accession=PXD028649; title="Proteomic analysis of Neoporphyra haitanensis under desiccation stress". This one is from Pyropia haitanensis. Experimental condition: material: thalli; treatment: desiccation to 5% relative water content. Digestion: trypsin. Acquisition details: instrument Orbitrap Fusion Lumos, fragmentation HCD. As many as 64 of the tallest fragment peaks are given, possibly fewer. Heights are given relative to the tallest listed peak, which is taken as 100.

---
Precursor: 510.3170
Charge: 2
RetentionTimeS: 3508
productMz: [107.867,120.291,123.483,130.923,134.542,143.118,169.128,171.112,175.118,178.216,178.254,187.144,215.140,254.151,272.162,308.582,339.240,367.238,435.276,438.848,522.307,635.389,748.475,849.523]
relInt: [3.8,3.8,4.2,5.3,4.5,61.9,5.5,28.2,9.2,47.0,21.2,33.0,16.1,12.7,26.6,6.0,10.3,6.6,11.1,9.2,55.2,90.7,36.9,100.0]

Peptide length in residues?
Length: 9 residues.

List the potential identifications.
AVTLLSFLR
Match confidence: 99%

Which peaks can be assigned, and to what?
a2	143.12
b2	171.11
y1	175.12
int TL-CO	187.14
int TL	215.14
b3-H2O	254.15
b3	272.16
b4-H2O	367.24
y3	435.28
y4	522.31
y5	635.39
y6	748.48
y7	849.52

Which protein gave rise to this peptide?
Uncharacterized protein (I4F81_001699, A0ACC3BNN6, Pyropia yezoensis), residues 61 to 69.